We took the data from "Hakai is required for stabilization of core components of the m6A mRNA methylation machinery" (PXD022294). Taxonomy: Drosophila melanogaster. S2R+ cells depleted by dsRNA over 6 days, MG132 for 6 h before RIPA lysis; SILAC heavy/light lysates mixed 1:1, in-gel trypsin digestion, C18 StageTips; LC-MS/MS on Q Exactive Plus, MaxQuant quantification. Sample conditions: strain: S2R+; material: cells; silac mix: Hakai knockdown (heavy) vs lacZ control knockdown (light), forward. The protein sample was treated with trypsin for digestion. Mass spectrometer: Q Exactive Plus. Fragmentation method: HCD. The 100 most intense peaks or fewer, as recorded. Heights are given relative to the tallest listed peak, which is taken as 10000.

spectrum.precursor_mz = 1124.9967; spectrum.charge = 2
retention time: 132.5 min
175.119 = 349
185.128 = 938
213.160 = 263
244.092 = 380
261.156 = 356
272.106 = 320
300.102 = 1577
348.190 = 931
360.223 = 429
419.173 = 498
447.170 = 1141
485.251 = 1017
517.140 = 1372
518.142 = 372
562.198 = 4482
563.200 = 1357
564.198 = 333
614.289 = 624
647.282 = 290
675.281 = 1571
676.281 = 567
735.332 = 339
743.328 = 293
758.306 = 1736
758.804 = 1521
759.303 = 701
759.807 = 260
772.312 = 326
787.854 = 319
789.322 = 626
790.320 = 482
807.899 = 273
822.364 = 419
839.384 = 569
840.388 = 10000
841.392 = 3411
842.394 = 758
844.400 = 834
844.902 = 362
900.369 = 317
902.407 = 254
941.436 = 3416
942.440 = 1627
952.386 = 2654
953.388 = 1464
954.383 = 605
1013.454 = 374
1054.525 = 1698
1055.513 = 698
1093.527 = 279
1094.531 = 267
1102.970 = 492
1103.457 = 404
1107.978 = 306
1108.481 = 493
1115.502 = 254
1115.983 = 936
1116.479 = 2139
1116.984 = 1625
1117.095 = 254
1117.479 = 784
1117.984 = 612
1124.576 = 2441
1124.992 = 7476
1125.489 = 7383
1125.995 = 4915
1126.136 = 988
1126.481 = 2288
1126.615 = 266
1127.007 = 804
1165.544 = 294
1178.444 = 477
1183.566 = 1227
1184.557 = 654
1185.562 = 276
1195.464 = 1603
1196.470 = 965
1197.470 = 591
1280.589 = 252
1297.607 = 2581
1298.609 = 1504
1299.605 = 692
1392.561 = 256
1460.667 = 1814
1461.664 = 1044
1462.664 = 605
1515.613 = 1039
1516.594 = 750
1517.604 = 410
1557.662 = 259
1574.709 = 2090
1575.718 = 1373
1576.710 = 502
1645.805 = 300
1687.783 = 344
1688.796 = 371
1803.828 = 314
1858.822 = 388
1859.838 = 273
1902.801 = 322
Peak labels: y1 +R[Label:13C(6)15N(4)] 185.128; y2 +Y 348.190; y3 +H 485.251; y4 +E 614.289; y5 +E 743.328; y6 +P 840.388; y7 +T 941.436; y8 +L 1054.525; y9 +E 1183.566; y10 +N 1297.607; y11 +Y 1460.667; y12 +N 1574.709; y12²⁺ 787.854; y13 +L 1687.783; y13²⁺ 844.400; b2 +C[Nethylmaleimide]A 300.102; b3 +F 447.170; b4 +D 562.198; b5 +L 675.281; b6 +N 789.322; b7 +Y 952.386; b9 +NE 1195.464; y9-H2O 1165.544; y10-NH3 1280.589; y12-NH3 1557.662; b9-NH3 1178.444; b11-NH3 1392.561; a2 272.106; a3 419.173; a5 647.282; precursor-H2O²⁺ 1115.983; precursor-NH3²⁺ 1116.479; precursor²⁺ 1124.992; int. NE 244.092; b4 isotope 563.200; b4 2nd isotope 564.198; b5 isotope 676.281; b6 isotope 790.320; y6 isotope 841.392; y6 2nd isotope 842.394; y13²⁺ isotope 844.902; y7 isotope 942.440; b7 isotope 953.388; b7 2nd isotope 954.383; precursor-NH3²⁺ isotope 1116.984; precursor-NH3²⁺ 2nd isotope 1117.479; precursor-NH3²⁺ 3rd isotope 1117.984; precursor²⁺ isotope 1125.489; precursor²⁺ 2nd isotope 1125.995; b9 isotope 1196.470; b9 2nd isotope 1197.470; y10 isotope 1298.609; y10 2nd isotope 1299.605; y11 isotope 1461.664; y11 2nd isotope 1462.664; y12 isotope 1575.718; y12 2nd isotope 1576.710; y13 isotope 1688.796
First choice: C[Nethylmaleimide]AFDLNYNELTPEEHYR[Label:13C(6)15N(4)] 99%
Mods: N-ethylmaleimide on C1 and a heavy SILAC label on R17
Elemental formula: C93[13C]6H139N21[15N]4O33S
Precursor mass error: +0.8 ppm
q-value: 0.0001
Measured neutral mass: 2247.979 Da